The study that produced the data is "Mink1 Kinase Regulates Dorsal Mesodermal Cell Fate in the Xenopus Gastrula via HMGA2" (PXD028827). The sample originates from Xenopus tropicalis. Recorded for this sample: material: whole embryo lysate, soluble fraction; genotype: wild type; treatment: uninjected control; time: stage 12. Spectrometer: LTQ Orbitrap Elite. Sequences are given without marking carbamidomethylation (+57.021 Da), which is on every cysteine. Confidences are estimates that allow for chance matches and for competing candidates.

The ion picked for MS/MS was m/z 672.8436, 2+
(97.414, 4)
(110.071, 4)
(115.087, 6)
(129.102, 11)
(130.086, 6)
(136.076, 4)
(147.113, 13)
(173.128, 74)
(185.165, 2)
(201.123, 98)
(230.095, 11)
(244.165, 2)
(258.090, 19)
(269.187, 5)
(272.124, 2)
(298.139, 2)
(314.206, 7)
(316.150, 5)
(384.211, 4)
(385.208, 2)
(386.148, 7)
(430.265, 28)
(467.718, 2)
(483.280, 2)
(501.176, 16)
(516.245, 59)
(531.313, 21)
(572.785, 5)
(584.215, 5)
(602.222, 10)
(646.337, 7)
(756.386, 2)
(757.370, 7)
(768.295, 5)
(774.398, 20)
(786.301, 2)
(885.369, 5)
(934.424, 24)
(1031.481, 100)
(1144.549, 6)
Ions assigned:
147.113 → y(1)
430.265 → y(4)
531.313 → y(5)
646.337 → y(6)
774.398 → y(7)
934.424 → y(8)
467.718 → y(8)^2
1031.481 → y(9)
516.245 → y(9)^2
572.785 → y(10)^2
201.123 → b(2)
314.206 → b(3)
129.102 → y(1)-H2O
130.086 → y(1)-NH3
756.386 → y(7)-H2O
757.370 → y(7)-NH3
173.128 → a(2)
230.095 → int(PC-CO)
258.090 → int(PC)
385.208 → int(TPSV)
386.148 → int(PCQ)
501.176 → int(PCQD)
602.222 → int(PCQDT)
Likeliest peptide: SIIPCQDTPSVK
Conf.: firm
Precursor mass error: -2.1 ppm
Share of listed intensity explained: 89%
Bond coverage: 8 of 11
Stretches of unproven order: S1-I2, P9-V11